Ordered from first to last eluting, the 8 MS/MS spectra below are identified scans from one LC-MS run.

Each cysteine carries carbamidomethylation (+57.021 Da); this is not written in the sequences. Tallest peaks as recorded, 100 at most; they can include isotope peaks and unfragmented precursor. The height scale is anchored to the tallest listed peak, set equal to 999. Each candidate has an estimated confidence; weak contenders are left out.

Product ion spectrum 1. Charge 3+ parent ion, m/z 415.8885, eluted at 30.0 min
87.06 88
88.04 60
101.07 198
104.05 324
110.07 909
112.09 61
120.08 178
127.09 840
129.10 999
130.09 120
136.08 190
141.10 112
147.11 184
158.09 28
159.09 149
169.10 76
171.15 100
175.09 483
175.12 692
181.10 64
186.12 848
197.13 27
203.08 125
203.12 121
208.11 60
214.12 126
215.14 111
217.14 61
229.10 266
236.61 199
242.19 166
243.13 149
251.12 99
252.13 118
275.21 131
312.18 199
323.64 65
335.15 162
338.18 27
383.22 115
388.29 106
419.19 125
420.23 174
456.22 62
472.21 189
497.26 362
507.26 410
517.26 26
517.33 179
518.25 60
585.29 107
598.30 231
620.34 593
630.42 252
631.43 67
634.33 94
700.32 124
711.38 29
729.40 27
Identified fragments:
175.12 y1+
312.18 y2+
383.22 y3+
497.26 y4+
598.30 y5+
711.38 y6+
420.23 y7++
158.09 y1-NH3+
517.26 b4-H2O+
518.25 b4-NH3+
87.06 Imm-N
101.07 Imm-Q
104.05 Imm-M
110.07 Imm-H
112.09 Imm-R-NH3
120.08 Imm-F
Match: KFMQLTNAHR
Match probability: 99%
Calculated monoisotopic mass: 1244.6448 Da
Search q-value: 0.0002

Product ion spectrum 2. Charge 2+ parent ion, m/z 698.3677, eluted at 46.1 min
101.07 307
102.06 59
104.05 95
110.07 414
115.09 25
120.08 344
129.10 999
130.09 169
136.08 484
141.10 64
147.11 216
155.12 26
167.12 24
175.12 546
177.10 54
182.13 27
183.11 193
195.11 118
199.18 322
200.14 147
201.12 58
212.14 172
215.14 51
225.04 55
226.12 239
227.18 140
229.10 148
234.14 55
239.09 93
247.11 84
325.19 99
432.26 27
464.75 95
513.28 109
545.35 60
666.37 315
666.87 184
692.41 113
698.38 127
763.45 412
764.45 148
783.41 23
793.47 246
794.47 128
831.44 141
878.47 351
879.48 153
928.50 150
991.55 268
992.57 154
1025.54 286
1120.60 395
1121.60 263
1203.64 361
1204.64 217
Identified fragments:
175.12 y1+
432.26 y3+
545.35 y4+
692.41 y5+
763.45 y6+
878.47 y7+
991.55 y8+
1120.60 y9+
1203.64 y10-CH4SO+
212.14 b2-CH4SO+
666.37 precursor-CH4SO++
102.06 Imm-E
104.05 Imm-M
120.08 Imm-F
666.87 precursor-CH4SO++ 13C
764.45 y6+ 13C
879.48 y7+ 13C
1121.60 y9+ 13C
1204.64 y10-CH4SO+ 13C
Match: KM(ox)ELDAFLKER
Match probability: 99%
Calculated monoisotopic mass: 1394.7228 Da
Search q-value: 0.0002

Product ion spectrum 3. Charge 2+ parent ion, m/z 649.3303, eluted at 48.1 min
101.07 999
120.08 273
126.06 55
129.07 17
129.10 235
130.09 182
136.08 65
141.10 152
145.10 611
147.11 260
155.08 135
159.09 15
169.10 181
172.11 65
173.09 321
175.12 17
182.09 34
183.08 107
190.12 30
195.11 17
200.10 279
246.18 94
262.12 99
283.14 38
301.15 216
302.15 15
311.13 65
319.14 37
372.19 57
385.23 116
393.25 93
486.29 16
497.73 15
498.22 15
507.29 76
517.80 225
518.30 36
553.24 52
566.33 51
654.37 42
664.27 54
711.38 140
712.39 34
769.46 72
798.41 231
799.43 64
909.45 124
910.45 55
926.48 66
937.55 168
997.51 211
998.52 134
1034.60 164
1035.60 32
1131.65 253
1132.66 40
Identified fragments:
147.11 y1+
246.18 y2+
393.25 y3+
507.29 y4+
711.38 y6+
798.41 y7+
926.48 y8+
997.51 y9+
173.09 b2+
301.15 b3+
372.19 b4+
129.10 y1-H2O+
130.09 y1-NH3+
909.45 y8-NH3+
155.08 b2-H2O+
283.14 b3-H2O+
145.10 a2+
172.11 internal AQ-CO
200.10 internal AQ
262.12 internal FN
319.14 internal GFN
101.07 Imm-Q
120.08 Imm-F
712.39 y6+ 13C
910.45 y8-NH3+ 13C
998.52 y9+ 13C
Match: TAQAQSGFNFVK
Match probability: 99%
Calculated monoisotopic mass: 1296.6463 Da
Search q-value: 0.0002

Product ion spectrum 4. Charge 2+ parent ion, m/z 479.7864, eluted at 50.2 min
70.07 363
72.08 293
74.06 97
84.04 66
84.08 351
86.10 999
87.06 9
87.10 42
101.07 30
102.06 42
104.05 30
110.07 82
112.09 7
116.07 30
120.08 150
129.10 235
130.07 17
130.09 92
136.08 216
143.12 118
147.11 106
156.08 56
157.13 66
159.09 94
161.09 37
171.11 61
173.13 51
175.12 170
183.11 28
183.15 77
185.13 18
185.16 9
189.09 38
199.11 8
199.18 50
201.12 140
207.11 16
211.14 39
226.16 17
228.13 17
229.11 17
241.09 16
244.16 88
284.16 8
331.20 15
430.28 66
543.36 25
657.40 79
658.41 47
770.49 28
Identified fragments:
175.12 y1+
430.28 y4+
543.36 y5+
657.40 y6+
770.49 y7+
189.09 b2+
284.16 b3-H2O+
74.06 a1+
161.09 a2+
86.10 Imm-L/I
87.06 Imm-N
112.09 Imm-R-NH3
87.10 Imm-L/I 13C
658.41 y6+ 13C
Match: TSLNLAIAR
Match probability: 99%
Calculated monoisotopic mass: 957.5607 Da
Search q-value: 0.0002

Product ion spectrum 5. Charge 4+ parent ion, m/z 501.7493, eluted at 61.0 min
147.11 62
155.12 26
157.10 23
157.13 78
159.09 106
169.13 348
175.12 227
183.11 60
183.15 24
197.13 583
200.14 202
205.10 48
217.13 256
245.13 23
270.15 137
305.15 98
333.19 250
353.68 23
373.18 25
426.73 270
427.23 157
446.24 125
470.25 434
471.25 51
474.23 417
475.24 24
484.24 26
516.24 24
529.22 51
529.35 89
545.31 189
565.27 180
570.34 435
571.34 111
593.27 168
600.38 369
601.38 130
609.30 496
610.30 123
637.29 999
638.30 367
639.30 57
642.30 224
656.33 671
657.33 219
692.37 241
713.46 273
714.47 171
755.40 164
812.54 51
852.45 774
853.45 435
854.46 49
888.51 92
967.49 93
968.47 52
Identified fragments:
175.12 y1+
333.19 y3+
470.25 y4+
656.33 y5+
755.40 y6+
852.45 y7+
426.73 y7++
484.24 y8++
373.18 b3+
474.23 b4+
637.29 b5+
446.24 a4+
609.30 a5+
157.10 internal GV
169.13 internal PV-CO
197.13 internal PV
205.10 internal FG
217.13 internal PF-CO
245.13 internal PF
516.24 internal PFGVD
159.09 Imm-W
427.23 y7++ 13C
471.25 y4+ 13C
475.24 b4+ 13C
610.30 a5+ 13C
638.30 b5+ 13C
639.30 b5+ 13C2
657.33 y5+ 13C
853.45 y7+ 13C
Match: TRDTYPFGVDPVWHGTR
Match probability: 99%
Calculated monoisotopic mass: 2002.9650 Da
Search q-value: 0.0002

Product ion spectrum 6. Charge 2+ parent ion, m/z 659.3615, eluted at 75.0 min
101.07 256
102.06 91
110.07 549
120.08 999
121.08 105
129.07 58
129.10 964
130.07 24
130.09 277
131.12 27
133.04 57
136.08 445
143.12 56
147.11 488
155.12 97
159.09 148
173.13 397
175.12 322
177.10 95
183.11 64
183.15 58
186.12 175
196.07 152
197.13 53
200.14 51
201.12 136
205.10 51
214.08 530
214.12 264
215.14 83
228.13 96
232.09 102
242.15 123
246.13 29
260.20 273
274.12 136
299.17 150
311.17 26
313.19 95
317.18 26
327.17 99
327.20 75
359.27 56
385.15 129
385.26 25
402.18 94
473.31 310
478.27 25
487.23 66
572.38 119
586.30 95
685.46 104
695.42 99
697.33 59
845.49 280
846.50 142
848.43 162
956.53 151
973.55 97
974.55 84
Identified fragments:
147.11 y1+
260.20 y2+
359.27 y3+
473.31 y4+
572.38 y5+
685.46 y6+
845.49 y7+
973.55 y8+
232.09 b3+
129.10 y1-H2O+
130.09 y1-NH3+
956.53 y8-NH3+
214.08 b3-H2O+
327.17 b4-H2O+
313.19 internal VNV
327.20 internal LVN
402.18 internal LQC
487.23 internal CLVN
101.07 Imm-Q
133.04 Imm-C(cam)
846.50 y7+ 13C
974.55 y8+ 13C
Match: GSSLQCLVNVLK
Match probability: 99%
Calculated monoisotopic mass: 1316.7122 Da
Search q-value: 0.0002

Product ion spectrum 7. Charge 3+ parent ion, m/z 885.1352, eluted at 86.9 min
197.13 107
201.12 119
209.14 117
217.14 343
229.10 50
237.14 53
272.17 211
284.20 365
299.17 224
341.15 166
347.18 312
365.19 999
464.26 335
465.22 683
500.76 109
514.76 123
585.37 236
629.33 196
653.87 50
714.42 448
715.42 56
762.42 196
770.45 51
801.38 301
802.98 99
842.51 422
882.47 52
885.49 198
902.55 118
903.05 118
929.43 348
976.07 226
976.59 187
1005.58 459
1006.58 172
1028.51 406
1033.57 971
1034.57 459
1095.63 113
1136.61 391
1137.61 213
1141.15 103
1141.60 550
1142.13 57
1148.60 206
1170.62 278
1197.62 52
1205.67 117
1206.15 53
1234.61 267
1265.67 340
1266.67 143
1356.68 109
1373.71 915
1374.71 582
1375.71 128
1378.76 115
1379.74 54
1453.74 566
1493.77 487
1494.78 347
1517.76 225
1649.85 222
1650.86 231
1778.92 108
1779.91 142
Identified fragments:
272.17 y2+
585.37 y5+
714.42 y6+
842.51 y7+
1005.58 y8+
1136.61 y9+
1265.67 y10+
1378.76 y11+
1493.77 y12+
1649.85 y14+
1778.92 y15+
365.19 b3+
464.26 b4+
762.42 b7+
347.18 b3-H2O+
629.33 b12-H2O++
299.17 internal LGQ
715.42 y6+ 13C
1006.58 y8+ 13C
1137.61 y9+ 13C
1266.67 y10+ 13C
1494.78 y12+ 13C
1650.86 y14+ 13C
Match: NLHVLGQIEGVDLEMYKETVLPR
Match probability: 99%
Calculated monoisotopic mass: 2652.3945 Da
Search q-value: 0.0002

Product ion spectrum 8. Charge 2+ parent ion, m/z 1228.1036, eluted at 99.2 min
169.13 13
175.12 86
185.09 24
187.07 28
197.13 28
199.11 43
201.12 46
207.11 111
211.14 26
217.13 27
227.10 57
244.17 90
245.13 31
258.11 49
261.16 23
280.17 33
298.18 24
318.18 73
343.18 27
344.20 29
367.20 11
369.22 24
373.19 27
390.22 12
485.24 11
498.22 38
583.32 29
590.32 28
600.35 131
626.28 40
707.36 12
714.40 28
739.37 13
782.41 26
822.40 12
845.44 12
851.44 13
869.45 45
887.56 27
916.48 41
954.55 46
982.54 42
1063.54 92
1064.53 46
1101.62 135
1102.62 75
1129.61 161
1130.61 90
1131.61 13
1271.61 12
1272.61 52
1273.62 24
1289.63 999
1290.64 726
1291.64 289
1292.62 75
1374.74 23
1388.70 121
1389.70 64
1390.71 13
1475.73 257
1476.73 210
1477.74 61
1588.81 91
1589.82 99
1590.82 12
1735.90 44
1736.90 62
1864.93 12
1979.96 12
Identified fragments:
175.12 y1+
390.22 y3+
600.35 y5+
714.40 y6+
845.44 y7+
916.48 y8+
1063.54 y9+
1289.63 y11+
1388.70 y12+
1475.73 y13+
1588.81 y14+
1735.90 y15+
1864.93 y16+
1979.96 y17+
318.18 b3+
373.19 y3-NH3+
583.32 y5-NH3+
1271.61 y11-H2O+
1272.61 y11-NH3+
169.13 internal VP-CO
187.07 internal AD
197.13 internal VP
199.11 internal PE-CO
201.12 internal IS
211.14 internal PL
227.10 internal PE
261.16 internal FI
280.17 internal PLS-H2O
298.18 internal PLS
1064.53 y9+ 13C
1273.62 y11-NH3+ 13C
1290.64 y11+ 13C
1291.64 y11+ 13C2
1389.70 y12+ 13C
1390.71 y12+ 13C2
1476.73 y13+ 13C
1477.74 y13+ 13C2
1589.82 y14+ 13C
1590.82 y14+ 13C2
1736.90 y15+ 13C
Match: GFISADEFLSVPEFAMNPLSQR
Match probability: 99%
Calculated monoisotopic mass: 2454.1889 Da
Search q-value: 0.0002

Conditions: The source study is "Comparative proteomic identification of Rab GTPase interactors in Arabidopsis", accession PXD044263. The sample under study is from Arabidopsis thaliana. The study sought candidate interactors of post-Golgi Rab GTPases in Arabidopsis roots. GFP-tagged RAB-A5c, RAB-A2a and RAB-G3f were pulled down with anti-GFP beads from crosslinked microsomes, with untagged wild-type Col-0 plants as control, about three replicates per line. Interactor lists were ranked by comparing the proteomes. Liquid-grown seedling roots treated with NAA; DTSSP crosslinking, microsome solubilisation in CHAPS, anti-GFP magnetic bead co-IP; short SDS-PAGE, in-gel trypsin digestion; C18 nanoLC 60 min gradient, Q Exactive HF, top-12 HCD. Sample details: strain: Col-0; material: roots; treatment: naphthyl acetic acid; dose: 5 µM; time: 3 days after treatment (17 days growth); medium: 0.3x Murashige and Skoog, 1% sucrose, liquid; extract: anti-GFP co-immunoprecipitation of crosslinked microsomes. The peptides result from digestion with trypsin.